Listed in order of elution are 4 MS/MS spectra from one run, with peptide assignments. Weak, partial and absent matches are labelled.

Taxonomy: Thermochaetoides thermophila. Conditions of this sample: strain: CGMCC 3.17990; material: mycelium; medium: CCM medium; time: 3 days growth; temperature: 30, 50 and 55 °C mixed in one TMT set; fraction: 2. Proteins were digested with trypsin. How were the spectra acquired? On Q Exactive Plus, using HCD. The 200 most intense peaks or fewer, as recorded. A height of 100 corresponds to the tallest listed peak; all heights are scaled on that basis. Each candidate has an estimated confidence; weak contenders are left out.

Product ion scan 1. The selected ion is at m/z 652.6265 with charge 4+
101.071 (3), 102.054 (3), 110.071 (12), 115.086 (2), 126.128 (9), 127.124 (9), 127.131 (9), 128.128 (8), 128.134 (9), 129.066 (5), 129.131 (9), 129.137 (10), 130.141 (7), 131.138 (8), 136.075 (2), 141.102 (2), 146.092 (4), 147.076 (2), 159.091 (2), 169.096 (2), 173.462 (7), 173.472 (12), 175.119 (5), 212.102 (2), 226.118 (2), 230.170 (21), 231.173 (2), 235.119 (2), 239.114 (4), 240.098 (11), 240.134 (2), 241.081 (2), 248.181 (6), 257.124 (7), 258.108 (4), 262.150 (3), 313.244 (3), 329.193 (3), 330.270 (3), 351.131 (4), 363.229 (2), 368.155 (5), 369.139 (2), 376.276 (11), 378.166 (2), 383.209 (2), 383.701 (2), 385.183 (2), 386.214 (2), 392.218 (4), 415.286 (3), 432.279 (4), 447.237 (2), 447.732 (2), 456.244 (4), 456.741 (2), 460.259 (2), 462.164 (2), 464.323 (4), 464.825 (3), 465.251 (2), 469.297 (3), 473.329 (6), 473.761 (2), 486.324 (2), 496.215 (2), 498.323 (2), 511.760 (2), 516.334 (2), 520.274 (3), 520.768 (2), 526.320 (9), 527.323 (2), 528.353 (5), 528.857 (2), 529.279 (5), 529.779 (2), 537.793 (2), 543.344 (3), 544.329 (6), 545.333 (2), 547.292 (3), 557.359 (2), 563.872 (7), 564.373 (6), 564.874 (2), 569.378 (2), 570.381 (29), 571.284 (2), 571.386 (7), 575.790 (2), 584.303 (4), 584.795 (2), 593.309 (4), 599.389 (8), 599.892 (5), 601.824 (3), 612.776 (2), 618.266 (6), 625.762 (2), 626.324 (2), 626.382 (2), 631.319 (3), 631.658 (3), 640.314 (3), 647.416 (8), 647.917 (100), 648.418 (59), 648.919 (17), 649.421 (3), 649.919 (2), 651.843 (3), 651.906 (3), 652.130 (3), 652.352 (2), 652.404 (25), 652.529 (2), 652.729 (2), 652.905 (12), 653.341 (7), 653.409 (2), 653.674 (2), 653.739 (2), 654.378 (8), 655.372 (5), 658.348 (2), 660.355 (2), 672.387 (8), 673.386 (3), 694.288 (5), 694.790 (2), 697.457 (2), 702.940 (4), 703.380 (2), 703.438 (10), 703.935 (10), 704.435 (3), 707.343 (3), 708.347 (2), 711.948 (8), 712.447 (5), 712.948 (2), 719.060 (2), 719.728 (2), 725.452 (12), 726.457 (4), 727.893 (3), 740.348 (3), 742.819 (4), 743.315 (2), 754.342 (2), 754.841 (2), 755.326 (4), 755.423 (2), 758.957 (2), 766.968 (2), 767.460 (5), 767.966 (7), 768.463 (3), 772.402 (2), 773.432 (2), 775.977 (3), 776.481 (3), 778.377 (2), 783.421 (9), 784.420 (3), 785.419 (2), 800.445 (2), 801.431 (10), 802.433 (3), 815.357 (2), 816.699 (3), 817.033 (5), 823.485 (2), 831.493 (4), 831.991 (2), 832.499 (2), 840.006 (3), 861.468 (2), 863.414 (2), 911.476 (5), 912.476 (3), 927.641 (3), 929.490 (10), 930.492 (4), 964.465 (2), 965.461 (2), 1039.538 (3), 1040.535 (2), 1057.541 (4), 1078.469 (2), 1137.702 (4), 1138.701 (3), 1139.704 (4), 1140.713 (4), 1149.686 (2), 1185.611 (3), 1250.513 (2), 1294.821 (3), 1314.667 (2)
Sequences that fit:
1) EGK[+229.1629]QEQQQQPAAQK[+229.1629]PPK[+229.1629], firm, 99%
Modifications: a TMT 6/10/11-plex tag on K3, a TMT 6/10/11-plex tag on K14 and a TMT 6/10/11-plex tag on K17
Chemical formula: C105[13C]12H194N29[15N]3O34
Theoretical neutral mass: 2606.4749 Da
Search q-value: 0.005
Precursor neutral mass: 2606.477 Da
Assignments:
imm. Q	101.07
a1	102.05
reporter	126.13
reporter	127.12
reporter	127.13
reporter	128.13
reporter	128.13
reporter	129.13
reporter	129.14
reporter	130.14
reporter	131.14
int PA-CO	141.10
int PA	169.10
int QP	226.12
cleaved tag	230.17
cleaved tag isotope	231.17
int QE-H2O	240.10
int PAA	240.13
int QQ	257.12
int QE	258.11
y1	376.28
int QQQ	385.18
b5-H2O++	392.22
int GK[+229.1629]	415.29
y8+++	432.28
b6-H2O++	456.24
y4++	464.32
y4++ isotope	464.83
b6++	465.25
y2	473.33
int K[+229.1629]Q	486.32
a3	516.33
b7-H2O++	520.27
b7-NH3++	520.77
b3-H2O	526.32
b3-H2O isotope	527.32
y5++	528.35
y5++ isotope	528.86
b7++	529.28
b7++ isotope	529.78
int GK[+229.1629]Q	543.34
b3	544.33
b3 isotope	545.33
int AQK[+229.1629]	557.36
y6++	563.87
y6++ isotope	564.37
y6++ 2nd isotope	564.87
y3	570.38
y3 isotope	571.39
b8-H2O++	584.30
b8-NH3++	584.80
b8++	593.31
y7++	599.39
y7++ isotope	599.89
y8++	647.92
y8++ isotope	648.42
y8++ 2nd isotope	648.92
y8++ 3rd isotope	649.42
b4-H2O	654.38
b4	672.39
b4 isotope	673.39
y9-NH3++	703.44
y9-NH3++ isotope	703.94
y9-NH3++ 2nd isotope	704.44
y9++	711.95
y9++ isotope	712.45
y9++ 2nd isotope	712.95
int PAAQK[+229.1629]	725.45
int PAAQK[+229.1629] isotope	726.46
y10-NH3++	767.46
y10-NH3++ isotope	767.97
y10-NH3++ 2nd isotope	768.46
a5	773.43
y10++	775.98
y10++ isotope	776.48
b5-H2O	783.42
b5-H2O isotope	784.42
b5-H2O 2nd isotope	785.42
b5	801.43
b5 isotope	802.43
y11-NH3++	831.49
y11-NH3++ isotope	831.99
y11-NH3++ 2nd isotope	832.50
y11++	840.01
b6-H2O	911.48
b6-H2O isotope	912.48
y4	927.64
b6	929.49
b6 isotope	930.49
b7-H2O	1039.54
b7-H2O isotope	1040.54
b7	1057.54
b8	1185.61
y8	1294.82

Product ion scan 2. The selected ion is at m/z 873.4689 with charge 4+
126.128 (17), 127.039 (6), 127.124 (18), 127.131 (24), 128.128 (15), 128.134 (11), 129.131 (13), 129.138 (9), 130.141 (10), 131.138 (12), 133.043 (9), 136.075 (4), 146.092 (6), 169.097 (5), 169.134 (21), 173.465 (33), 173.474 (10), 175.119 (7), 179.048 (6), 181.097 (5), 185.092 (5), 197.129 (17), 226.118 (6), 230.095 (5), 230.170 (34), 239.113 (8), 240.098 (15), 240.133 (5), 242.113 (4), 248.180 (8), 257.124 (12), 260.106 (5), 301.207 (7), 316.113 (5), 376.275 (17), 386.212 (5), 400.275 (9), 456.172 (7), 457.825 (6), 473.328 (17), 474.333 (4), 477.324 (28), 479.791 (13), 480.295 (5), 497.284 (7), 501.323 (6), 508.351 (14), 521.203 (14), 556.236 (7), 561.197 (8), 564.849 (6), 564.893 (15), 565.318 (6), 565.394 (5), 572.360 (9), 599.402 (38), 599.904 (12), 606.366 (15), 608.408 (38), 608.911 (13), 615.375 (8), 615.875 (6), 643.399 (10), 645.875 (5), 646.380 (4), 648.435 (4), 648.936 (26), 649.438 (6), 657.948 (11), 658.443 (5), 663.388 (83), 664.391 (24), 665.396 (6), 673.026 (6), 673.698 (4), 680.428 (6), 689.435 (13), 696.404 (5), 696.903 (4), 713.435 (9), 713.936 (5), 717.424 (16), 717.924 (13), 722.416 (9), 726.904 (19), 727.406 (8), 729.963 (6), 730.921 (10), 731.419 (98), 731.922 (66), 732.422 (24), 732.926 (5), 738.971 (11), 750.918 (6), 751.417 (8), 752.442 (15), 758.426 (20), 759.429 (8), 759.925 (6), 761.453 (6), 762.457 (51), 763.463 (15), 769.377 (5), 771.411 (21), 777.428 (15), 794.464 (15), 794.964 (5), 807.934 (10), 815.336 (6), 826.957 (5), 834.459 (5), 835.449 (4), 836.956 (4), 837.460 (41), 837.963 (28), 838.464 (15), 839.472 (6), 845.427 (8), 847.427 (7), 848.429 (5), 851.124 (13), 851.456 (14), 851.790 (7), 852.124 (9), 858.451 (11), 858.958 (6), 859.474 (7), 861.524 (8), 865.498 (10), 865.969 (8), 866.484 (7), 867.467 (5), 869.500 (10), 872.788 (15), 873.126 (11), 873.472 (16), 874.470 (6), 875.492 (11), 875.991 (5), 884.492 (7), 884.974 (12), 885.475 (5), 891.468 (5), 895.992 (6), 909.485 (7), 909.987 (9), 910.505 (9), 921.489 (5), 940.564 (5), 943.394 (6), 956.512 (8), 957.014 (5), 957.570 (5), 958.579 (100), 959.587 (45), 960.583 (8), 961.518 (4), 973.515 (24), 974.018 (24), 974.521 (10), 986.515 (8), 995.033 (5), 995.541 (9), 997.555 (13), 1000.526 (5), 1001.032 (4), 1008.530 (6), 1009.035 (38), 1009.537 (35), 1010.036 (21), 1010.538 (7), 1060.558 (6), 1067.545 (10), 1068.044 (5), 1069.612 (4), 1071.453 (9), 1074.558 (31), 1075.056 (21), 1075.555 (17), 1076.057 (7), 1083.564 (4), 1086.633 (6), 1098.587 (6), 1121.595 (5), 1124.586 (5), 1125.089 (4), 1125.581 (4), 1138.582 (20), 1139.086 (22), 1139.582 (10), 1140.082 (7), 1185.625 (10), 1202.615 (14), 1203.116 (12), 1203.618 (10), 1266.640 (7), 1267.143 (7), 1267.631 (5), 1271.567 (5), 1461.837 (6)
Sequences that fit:
1) [+229.1629]-AVTAADTTSGK[+229.1629]PN[+0.9840]GSQAMQQQPVVGETK[+229.1629] isolated at M+1, good, 90%
Modifications: a TMT 6/10/11-plex tag on the N-terminus, a TMT 6/10/11-plex tag on K11, deamidation on N13 and a TMT 6/10/11-plex tag on K28
Chemical formula: C139[13C]12H252N37[15N]3O51S
Theoretical neutral mass: 3488.8389 Da
Precursor neutral mass: 3489.846 Da (M+1 peak)
Assignments:
reporter	126.13
reporter	127.12
reporter	127.13
reporter	128.13
reporter	128.13
reporter	129.13
reporter	129.14
reporter	130.14
reporter	131.14
int PV-CO	169.13
int PV	197.13
int QP	226.12
cleaved tag	230.17
int QQ	257.12
int MQ	260.11
b1	301.21
y1	376.28
b2	400.28
a3	473.33
a3 isotope	474.33
y2	477.32
y7++	479.79
y7++ isotope	480.30
b3	501.32
int PN[+0.9840]GSQA	556.24
b4	572.36
y3	606.37
b5	643.40
y4	663.39
y4 isotope	664.39
y4 2nd isotope	665.40
b11-H2O++	722.42
b11++	731.42
b11++ isotope	731.92
b11++ 2nd isotope	732.42
b11++ 3rd isotope	732.93
b6	758.43
b6 isotope	759.43
y5	762.46
y5 isotope	763.46
y13++	836.96
b13++	837.46
b13++ isotope	837.96
b13++ 2nd isotope	838.46
b7	859.47
y6	861.52
b14++	865.97
b15++	909.49
b15++ isotope	909.99
y7-H2O	940.56
y7	958.58
y7 isotope	959.59
y7 2nd isotope	960.58
b16++	973.52
b16++ isotope	974.02
b16++ 2nd isotope	974.52
b17-NH3++	1000.53
b17-NH3++ isotope	1001.03
b17++	1009.04
b17++ isotope	1009.54
b17++ 2nd isotope	1010.04
b17++ 3rd isotope	1010.54
y8-NH3	1069.61
b18++	1074.56
b18++ isotope	1075.06
b18++ 2nd isotope	1075.56
b18++ 3rd isotope	1076.06
y8	1086.63
b19++	1138.58
b19++ isotope	1139.09
b19++ 2nd isotope	1139.58
b19++ 3rd isotope	1140.08
b20++	1202.62
b20++ isotope	1203.12
b20++ 2nd isotope	1203.62
b21++	1266.64
b21++ isotope	1267.14
b11	1461.84

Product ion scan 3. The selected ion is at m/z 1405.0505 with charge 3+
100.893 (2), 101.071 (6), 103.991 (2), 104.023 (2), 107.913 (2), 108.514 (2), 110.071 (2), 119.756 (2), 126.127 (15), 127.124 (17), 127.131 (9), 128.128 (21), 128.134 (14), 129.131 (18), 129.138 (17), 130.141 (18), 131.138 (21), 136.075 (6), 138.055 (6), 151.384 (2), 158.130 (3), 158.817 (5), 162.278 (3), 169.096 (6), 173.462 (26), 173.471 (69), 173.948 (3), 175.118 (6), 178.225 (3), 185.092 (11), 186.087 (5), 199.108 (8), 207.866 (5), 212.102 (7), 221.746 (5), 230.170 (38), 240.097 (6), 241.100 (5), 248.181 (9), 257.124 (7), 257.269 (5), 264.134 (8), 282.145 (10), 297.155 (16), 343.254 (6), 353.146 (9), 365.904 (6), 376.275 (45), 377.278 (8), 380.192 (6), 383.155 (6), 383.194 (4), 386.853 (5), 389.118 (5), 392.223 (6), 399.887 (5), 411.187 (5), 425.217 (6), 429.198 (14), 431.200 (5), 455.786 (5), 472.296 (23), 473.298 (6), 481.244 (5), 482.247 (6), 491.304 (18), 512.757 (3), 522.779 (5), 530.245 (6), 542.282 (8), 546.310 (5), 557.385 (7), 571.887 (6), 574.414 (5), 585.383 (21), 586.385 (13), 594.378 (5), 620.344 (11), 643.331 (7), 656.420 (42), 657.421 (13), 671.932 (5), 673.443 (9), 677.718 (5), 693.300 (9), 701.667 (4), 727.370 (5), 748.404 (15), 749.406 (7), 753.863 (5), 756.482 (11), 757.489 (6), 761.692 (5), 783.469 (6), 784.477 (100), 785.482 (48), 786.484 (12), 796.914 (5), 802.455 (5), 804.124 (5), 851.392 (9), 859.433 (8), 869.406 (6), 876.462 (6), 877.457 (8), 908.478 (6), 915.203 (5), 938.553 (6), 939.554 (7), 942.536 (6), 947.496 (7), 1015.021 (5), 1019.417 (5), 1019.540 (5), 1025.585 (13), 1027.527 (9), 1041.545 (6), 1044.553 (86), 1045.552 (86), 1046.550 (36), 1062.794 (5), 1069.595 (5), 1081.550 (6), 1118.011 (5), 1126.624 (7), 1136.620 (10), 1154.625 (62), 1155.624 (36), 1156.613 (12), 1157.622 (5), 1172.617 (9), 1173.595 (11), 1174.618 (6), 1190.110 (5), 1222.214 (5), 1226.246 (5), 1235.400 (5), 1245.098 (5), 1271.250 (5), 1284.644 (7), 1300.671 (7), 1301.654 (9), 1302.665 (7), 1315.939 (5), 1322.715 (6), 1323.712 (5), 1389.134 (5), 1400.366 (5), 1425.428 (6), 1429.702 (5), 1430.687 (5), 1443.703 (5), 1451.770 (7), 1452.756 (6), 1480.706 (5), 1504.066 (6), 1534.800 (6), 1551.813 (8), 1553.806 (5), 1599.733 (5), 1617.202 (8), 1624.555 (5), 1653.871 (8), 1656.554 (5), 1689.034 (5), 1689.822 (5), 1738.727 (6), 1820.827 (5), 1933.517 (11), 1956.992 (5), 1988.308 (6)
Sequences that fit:
1) [+229.1629]-LELAQPGSEPAQTTPTTEITTTQSAEQQPAQQEDK[+229.1629] isolated at M+1, tentative, 55%
2) [+229.1629]-LELAQPGSEPAQTTPTTEITTTQSAEQQ[+0.9840]PAQQEDK[+229.1629], speculative, 35%
3) [+229.1629]-LELAQPGSEPAQTTPTTEITTTQSAEQ[+0.9840]QPAQQEDK[+229.1629], speculative, 5%
The extra dalton could be deamidation or an isotope peak.
Precursor neutral mass: 4212.130 Da (M+1 peak)
Assignments, assuming the first:
imm. Q	101.07
reporter	126.13
reporter	127.12
reporter	127.13
reporter	128.13
reporter	128.13
reporter	129.13
reporter	129.14
reporter	130.14
reporter	131.14
int PA	169.10
int TP	199.11
cleaved tag	230.17
int QQ	257.12
int AQP	297.16
b1	343.25
y1	376.28
y1 isotope	377.28
int QQPA	425.22
int PTTE	429.20
b2	472.30
b2 isotope	473.30
y2	491.30
y7++	522.78
int PTTEI	542.28
a3	557.39
b3	585.38
b3 isotope	586.39
y3	620.34
int PTTEIT	643.33
b4	656.42
b4 isotope	657.42
y4	748.40
y4 isotope	749.41
a5	756.48
a5 isotope	757.49
b5	784.48
b5 isotope	785.48
b5 2nd isotope	786.48
y5-NH3	859.43
y5	876.46
b7	938.55
b7 isotope	939.55
y6	947.50
b8	1025.59
y7-NH3	1027.53
y7	1044.55
y7 isotope	1045.55
y7 2nd isotope	1046.55
a9	1126.62
b9-H2O	1136.62
b9	1154.63
b9 isotope	1155.62
y8	1172.62
y9	1300.67
b11	1322.72
b11 isotope	1323.71
y10	1429.70
b13-NH3	1534.80
b13	1551.81

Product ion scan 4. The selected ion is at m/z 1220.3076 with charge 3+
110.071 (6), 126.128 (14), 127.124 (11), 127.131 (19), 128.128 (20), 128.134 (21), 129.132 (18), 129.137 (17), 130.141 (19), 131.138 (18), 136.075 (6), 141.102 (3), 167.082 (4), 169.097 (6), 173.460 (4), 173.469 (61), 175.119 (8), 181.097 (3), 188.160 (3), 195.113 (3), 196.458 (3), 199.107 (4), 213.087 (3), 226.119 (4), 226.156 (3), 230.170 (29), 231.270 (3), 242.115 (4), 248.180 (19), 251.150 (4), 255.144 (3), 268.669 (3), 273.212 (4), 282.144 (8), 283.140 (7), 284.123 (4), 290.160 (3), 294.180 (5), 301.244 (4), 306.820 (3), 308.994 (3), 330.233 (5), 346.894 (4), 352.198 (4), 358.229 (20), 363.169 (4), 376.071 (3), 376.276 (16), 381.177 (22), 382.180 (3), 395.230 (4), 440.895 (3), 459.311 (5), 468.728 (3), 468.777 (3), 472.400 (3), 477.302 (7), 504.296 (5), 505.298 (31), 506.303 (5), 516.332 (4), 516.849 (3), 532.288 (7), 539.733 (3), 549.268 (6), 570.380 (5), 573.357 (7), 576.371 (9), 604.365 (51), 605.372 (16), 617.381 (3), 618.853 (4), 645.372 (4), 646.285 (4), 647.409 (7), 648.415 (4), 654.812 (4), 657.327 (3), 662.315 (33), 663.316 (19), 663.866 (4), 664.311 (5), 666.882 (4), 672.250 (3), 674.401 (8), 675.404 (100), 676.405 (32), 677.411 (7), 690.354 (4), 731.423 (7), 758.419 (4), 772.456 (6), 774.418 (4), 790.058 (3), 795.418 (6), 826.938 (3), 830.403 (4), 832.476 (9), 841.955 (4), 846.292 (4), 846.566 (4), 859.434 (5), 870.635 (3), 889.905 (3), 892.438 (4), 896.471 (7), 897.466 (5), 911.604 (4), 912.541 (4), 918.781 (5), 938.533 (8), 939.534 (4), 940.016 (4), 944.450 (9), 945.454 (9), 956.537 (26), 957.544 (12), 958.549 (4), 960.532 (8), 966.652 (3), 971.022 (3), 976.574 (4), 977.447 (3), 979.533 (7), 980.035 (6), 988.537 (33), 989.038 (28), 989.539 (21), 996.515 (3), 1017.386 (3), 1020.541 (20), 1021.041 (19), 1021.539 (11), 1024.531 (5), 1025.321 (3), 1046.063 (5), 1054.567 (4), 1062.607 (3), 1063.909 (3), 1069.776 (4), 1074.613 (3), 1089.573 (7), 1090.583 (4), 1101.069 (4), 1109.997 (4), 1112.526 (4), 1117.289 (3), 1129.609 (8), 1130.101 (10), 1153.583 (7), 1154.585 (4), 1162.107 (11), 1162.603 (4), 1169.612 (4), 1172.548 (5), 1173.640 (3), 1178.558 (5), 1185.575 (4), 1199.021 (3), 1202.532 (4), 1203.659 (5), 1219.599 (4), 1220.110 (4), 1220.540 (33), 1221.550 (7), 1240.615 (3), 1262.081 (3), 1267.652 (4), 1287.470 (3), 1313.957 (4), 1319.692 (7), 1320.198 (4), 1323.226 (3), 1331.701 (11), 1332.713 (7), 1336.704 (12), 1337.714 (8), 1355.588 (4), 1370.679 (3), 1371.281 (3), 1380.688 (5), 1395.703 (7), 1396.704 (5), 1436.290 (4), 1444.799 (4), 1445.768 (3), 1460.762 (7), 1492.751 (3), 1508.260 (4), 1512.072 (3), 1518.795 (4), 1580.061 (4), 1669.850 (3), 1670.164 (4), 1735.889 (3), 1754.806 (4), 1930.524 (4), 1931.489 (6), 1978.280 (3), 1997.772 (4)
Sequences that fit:
1) [+229.1629]-QFVAPPSPPADPANPPVTHIEIEQTGTGGM[+15.9949]K[+229.1629] isolated at M+1, good, 85%
2) [+229.1629]-QFVAPPSPPADPAN[+0.9840]PPVTHIEIEQTGTGGM[+15.9949]K[+229.1629], speculative, 15%
The extra dalton could be deamidation or an isotope peak.
Modifications: a TMT 6/10/11-plex tag on the N-terminus, oxidation on M30 and a TMT 6/10/11-plex tag on K31
Chemical formula: C157[13C]8H259N39[15N]2O50S
Theoretical neutral mass: 3656.8914 Da
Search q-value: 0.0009
Precursor neutral mass: 3657.901 Da (M+1 peak)
Assignments, assuming the first:
imm. H	110.07
reporter	126.13
reporter	127.12
reporter	127.13
reporter	128.13
reporter	128.13
reporter	129.13
reporter	129.14
reporter	130.14
reporter	131.14
cleaved tag	230.17
int PPS	282.14
int PAN	283.14
int PAD	284.12
int PPV	294.18
a1	330.23
int THI	352.20
b1	358.23
y1	376.28
int PPAD	381.18
int PPAD isotope	382.18
int PPVT	395.23
y2-CH4SO	459.31
a2	477.30
b2	505.30
b2 isotope	506.30
y3-CH4SO	516.33
int PPVTH	532.29
int PPADPA	549.27
y4-CH4SO	573.36
a3	576.37
b3	604.37
b3 isotope	605.37
int PPVTHI	645.37
a4	647.41
a4 isotope	648.42
y5-CH4SO	674.40
b4	675.40
b4 isotope	676.41
b4 2nd isotope	677.41
y6-CH4SO	731.42
b5	772.46
y6	795.42
y7-CH4SO	832.48
y7	896.47
y7 isotope	897.47
b7-H2O	938.53
b7-H2O isotope	939.53
b7	956.54
b7 isotope	957.54
b7 2nd isotope	958.55
y8-CH4SO	960.53
y17-CH4SO++	988.54
y17-CH4SO++ isotope	989.04
y17-CH4SO++ 2nd isotope	989.54
y17++	1020.54
y17++ isotope	1021.04
y17++ 2nd isotope	1021.54
y8	1024.53
y9-CH4SO	1089.57
y9-CH4SO isotope	1090.58
y9	1153.58
y9 isotope	1154.59
b10-H2O	1203.66
b11-NH3	1319.69
y11-CH4SO	1331.70
y11-CH4SO isotope	1332.71
b11	1336.70
b11 isotope	1337.71
y11	1395.70
y11 isotope	1396.70
b26++	1460.76